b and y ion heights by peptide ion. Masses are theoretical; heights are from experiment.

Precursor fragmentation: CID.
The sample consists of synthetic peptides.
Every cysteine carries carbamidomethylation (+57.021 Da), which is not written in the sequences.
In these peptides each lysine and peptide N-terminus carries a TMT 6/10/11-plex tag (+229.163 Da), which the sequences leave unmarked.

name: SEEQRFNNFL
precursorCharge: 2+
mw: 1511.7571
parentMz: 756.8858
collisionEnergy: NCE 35
mz_values: [279.17, 317.20, 430.23, 446.24, 503.76, 507.26, 560.78, 575.29, 598.79, 617.80, 654.32, 691.34, 703.35, 810.43, 859.45, 938.48, 1006.52, 1067.53, 1120.56, 1196.57, 1234.60]
intensity_values: [3, 13, 20, 45, 6, 1, 21, 100, 1, 68, 2, 66, 29, 11, 13, 96, 6, 34, 6, 17, 5]
ann: ["y(2)", "b(1)", "b(5)^2+", "b(2)", "b(6)^2+", "y(4)", "b(7)^2+", "b(3)", "y(9)^2+", "b(8)^2+", "y(5)", "b(9)^2+", "b(4)", "y(6)", "b(5)", "y(7)", "b(6)", "y(8)", "b(7)", "y(9)", "b(8)"]

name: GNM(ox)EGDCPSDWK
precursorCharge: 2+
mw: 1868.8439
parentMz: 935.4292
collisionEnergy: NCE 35
mz_values: [376.28, 401.23, 548.27, 562.36, 677.38, 764.41, 849.36, 861.47, 1009.39, 1021.50, 1136.52, 1193.55, 1308.50, 1322.59, 1494.58]
intensity_values: [8, 3, 1, 100, 8, 2, 48, 16, 6, 63, 2, 14, 56, 2, 4]
ann: ["y(1)", "b(2)", "b(3)", "y(2)", "y(3)", "y(4)", "b(6)", "y(5)", "b(7)", "y(6)", "y(7)", "y(8)", "b(10)", "y(9)", "b(11)"]

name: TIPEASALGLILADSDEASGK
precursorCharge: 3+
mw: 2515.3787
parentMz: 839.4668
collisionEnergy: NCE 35
mz_values: [331.22, 376.28, 418.22, 433.30, 444.30, 461.74, 519.25, 520.33, 541.35, 591.37, 611.31, 667.85, 670.40, 720.41, 724.40, 741.43, 752.91, 809.45, 828.47, 844.97, 888.48, 899.50, 922.47, 924.00, 988.52, 1012.59, 1037.49, 1069.61, 1093.59, 1108.53, 1182.69, 1221.62, 1295.78, 1334.70, 1408.86, 1447.78, 1479.90, 1594.93, 1681.96, 1796.98]
intensity_values: [10, 70, 2, 83, 33, 2, 5, 67, 8, 100, 16, 17, 14, 29, 17, 22, 6, 44, 57, 10, 6, 21, 30, 6, 5, 22, 44, 6, 10, 24, 43, 13, 38, 8, 14, 6, 8, 3, 2, 2]
ann: ["b(1)", "y(1)", "y(6)^2+", "y(2)", "b(2)", "y(7)^2+", "y(8)^2+", "y(3)", "b(3)", "y(4)", "y(10)^2+", "y(11)^2+", "b(4)", "y(5)", "y(12)^2+", "b(5)", "y(13)^2+", "y(14)^2+", "b(6)", "y(15)^2+", "y(16)^2+", "b(7)", "y(7)", "y(17)^2+", "y(18)^2+", "b(8)", "y(8)", "b(9)", "y(20)^2+", "y(9)", "b(10)", "y(10)", "b(11)", "y(11)", "b(12)", "y(12)", "b(13)", "b(14)", "b(15)", "b(16)"]

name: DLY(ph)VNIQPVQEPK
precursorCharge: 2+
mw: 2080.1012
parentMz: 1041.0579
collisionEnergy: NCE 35
mz_values: [345.20, 376.28, 458.28, 473.33, 584.35, 602.37, 701.31, 730.43, 800.38, 829.50, 914.42, 926.55, 1027.51, 1054.61, 1155.56, 1167.69, 1252.62, 1281.74, 1351.69, 1380.80, 1479.74, 1608.79, 1623.83, 1705.84, 1736.92]
intensity_values: [7, 8, 5, 60, 9, 8, 14, 14, 17, 5, 20, 100, 23, 10, 86, 9, 1, 17, 12, 7, 10, 28, 2, 3, 5]
ann: ["b(1)", "y(1)", "b(2)", "y(2)", "y(8)^2+", "y(3)", "b(3)", "y(4)", "b(4)", "y(5)", "b(5)", "y(6)", "b(6)", "y(7)", "b(7)", "y(8)", "b(8)", "y(9)", "b(9)", "y(10)", "b(10)", "b(11)", "y(11)", "b(12)", "y(12)"]

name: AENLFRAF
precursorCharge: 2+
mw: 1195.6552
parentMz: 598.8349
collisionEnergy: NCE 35
mz_values: [237.12, 301.21, 393.22, 430.25, 448.73, 480.78, 516.30, 540.29, 544.29, 653.38, 657.38, 767.42, 804.45, 896.46]
intensity_values: [3, 6, 3, 16, 2, 100, 23, 5, 16, 5, 44, 22, 23, 11]
ann: ["y(2)", "b(1)", "y(3)", "b(2)", "y(7)^2+", "b(6)^2+", "b(7)^2+", "y(4)", "b(3)", "y(5)", "b(4)", "y(6)", "b(5)", "y(7)"]

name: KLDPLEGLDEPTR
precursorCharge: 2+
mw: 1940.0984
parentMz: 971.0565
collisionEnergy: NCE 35
mz_values: [373.22, 502.26, 577.86, 587.43, 700.51, 720.43, 784.95, 787.39, 815.54, 884.00, 912.59, 916.44, 1025.68, 1126.57, 1154.72, 1241.60, 1324.82, 1354.68, 1439.85, 1568.89, 1766.99]
intensity_values: [8, 22, 1, 9, 4, 4, 4, 13, 100, 2, 2, 1, 1, 80, 10, 3, 1, 5, 25, 5, 1]
ann: ["y(3)", "y(4)", "b(6)^2+", "b(1)", "b(2)", "b(9)^2+", "b(10)^2+", "y(7)", "b(3)", "b(12)^2+", "b(4)", "y(8)", "b(5)", "y(10)", "b(6)", "y(11)", "b(8)", "y(12)", "b(9)", "b(10)", "b(12)"]

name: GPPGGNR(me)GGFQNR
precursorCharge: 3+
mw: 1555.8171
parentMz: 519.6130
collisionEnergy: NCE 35
mz_values: [175.12, 287.19, 289.16, 311.16, 339.67, 384.24, 417.22, 424.73, 440.25, 468.76, 481.30, 497.28, 510.26, 538.32, 564.29, 570.81, 587.30, 595.34, 621.31, 634.84, 678.33, 691.86, 709.38, 848.45, 962.49]
intensity_values: [9, 24, 6, 2, 2, 13, 16, 6, 29, 8, 8, 42, 24, 19, 21, 7, 11, 21, 25, 49, 100, 51, 13, 3, 4]
ann: ["y(1)", "b(1)", "y(2)", "y(5)^2+", "y(6)^2+", "b(2)", "y(3)", "y(7)^2+", "b(7)^2+", "b(8)^2+", "b(3)", "b(9)^2+", "y(9)^2+", "b(4)", "y(4)", "b(10)^2+", "y(11)^2+", "b(5)", "y(5)", "b(11)^2+", "y(6)", "b(12)^2+", "b(6)", "y(7)", "y(8)"]

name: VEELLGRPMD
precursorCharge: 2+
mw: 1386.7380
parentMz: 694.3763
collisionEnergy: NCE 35
mz_values: [265.09, 329.24, 362.14, 458.28, 513.81, 518.24, 530.26, 562.34, 575.26, 587.32, 627.86, 688.34, 700.41, 801.43, 813.49, 870.51, 930.47, 1026.61, 1059.51]
intensity_values: [2, 14, 13, 20, 100, 2, 6, 8, 14, 34, 59, 4, 17, 19, 24, 10, 15, 6, 19]
ann: ["y(2)", "b(1)", "y(3)", "b(2)", "b(7)^2+", "y(4)", "y(9)^2+", "b(8)^2+", "y(5)", "b(3)", "b(9)^2+", "y(6)", "b(4)", "y(7)", "b(5)", "b(6)", "y(8)", "b(7)", "y(9)"]

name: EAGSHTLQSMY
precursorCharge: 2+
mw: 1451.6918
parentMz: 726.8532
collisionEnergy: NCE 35
mz_values: [313.12, 356.18, 359.21, 400.15, 406.71, 430.25, 440.21, 463.25, 487.27, 527.28, 528.21, 570.80, 574.30, 636.32, 641.30, 711.36, 742.34, 812.41, 879.40, 925.49, 1053.55, 1094.49, 1140.58]
intensity_values: [3, 3, 3, 1, 24, 3, 4, 20, 3, 73, 58, 100, 6, 58, 6, 20, 3, 15, 3, 35, 7, 1, 1]
ann: ["y(2)", "b(5)^2+", "b(1)", "y(3)", "b(6)^2+", "b(2)", "y(7)^2+", "b(7)^2+", "b(3)", "b(8)^2+", "y(4)", "b(9)^2+", "b(4)", "b(10)^2+", "y(5)", "b(5)", "y(6)", "b(6)", "y(7)", "b(7)", "b(8)", "y(10)", "b(9)"]